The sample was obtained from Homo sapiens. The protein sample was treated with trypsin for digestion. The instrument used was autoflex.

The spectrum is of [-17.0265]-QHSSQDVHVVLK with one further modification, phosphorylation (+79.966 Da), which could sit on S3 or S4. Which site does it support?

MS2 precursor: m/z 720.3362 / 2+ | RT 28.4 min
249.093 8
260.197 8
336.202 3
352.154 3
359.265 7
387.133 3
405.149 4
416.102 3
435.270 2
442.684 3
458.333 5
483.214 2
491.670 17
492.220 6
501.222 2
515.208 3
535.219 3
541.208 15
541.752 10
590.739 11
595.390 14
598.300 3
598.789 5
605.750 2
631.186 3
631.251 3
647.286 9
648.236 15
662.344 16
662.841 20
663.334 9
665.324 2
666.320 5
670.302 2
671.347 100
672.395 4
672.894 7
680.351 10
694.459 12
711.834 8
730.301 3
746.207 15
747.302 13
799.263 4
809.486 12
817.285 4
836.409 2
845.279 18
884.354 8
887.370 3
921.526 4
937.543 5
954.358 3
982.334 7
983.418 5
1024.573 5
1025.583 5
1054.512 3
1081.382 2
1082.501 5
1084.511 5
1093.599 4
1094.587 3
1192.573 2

Assigned site S3: [-17.0265]-QHS[+79.9663]SQDVHVVLK. Evidence: b3 at 416.102 and y9 at 1024.573. Fits S3. Does not fit S4.

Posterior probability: 0.95
What each peak is: y2 (260.197); y3 (359.265); y4 (458.333); y5 (595.390); y6 (694.459); y7 (809.486); y8 (937.543); y9 (1024.573); b3 (416.102); b5 (631.186); b6 (746.207); b7 (845.279); b8 (982.334); b8(2+) (491.670); b9(2+) (541.208); b10(2+) (590.739); b11(2+) (647.286); y10-H3PO4 (1093.599); b4-H3PO4 (405.149); b6-H3PO4 (648.236); b7-H3PO4 (747.302); b8-H3PO4 (884.354); b8-H3PO4(2+) (442.684); b9-H3PO4 (983.418); b9-H3PO4(2+) (492.220); b10-H3PO4 (1082.501); b10-H3PO4(2+) (541.752); b11-H3PO4(2+) (598.300); a7 (817.285); p-H3PO4(2+) (671.347); internal VHV (336.202); internal VHVV (435.270); y9+i (1025.583)